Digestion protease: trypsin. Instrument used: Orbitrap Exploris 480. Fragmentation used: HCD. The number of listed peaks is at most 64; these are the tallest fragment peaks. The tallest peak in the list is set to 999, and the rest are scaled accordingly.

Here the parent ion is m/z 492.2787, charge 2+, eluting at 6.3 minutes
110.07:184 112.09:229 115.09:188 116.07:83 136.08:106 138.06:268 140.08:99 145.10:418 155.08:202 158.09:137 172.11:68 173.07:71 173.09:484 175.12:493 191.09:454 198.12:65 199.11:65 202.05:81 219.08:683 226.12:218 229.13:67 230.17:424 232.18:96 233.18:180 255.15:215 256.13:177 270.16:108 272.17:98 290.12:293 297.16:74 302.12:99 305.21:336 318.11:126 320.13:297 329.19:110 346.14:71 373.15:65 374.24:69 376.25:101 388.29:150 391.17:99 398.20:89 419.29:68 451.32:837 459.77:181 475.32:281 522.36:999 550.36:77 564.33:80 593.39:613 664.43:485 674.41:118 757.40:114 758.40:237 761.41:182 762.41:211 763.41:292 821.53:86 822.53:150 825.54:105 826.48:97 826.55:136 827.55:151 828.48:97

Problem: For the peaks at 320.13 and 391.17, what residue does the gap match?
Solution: The spacing of 71.04 matches alanine (A), whose residue mass is 71.04.

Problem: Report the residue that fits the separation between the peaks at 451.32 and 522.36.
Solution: The distance between the peaks is 71.04, which fits the residue mass of alanine (A), 71.04.

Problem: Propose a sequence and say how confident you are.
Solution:
- TAM(+15.99)AAAK(+304.21) (99%)

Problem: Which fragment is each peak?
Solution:
522.36	y2
451.32	y1
593.39	y3
664.43	y4
173.09	b2
145.10	a2
305.21	whole tag
320.13	b3
290.12	int AM(+15.99)A
155.08	b2-H2O
256.13	b3-CH4SO
302.12	b3-H2O
391.17	b4
398.20	b5-CH4SO
373.15	b4-H2O

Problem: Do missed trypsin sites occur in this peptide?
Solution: No missed sites.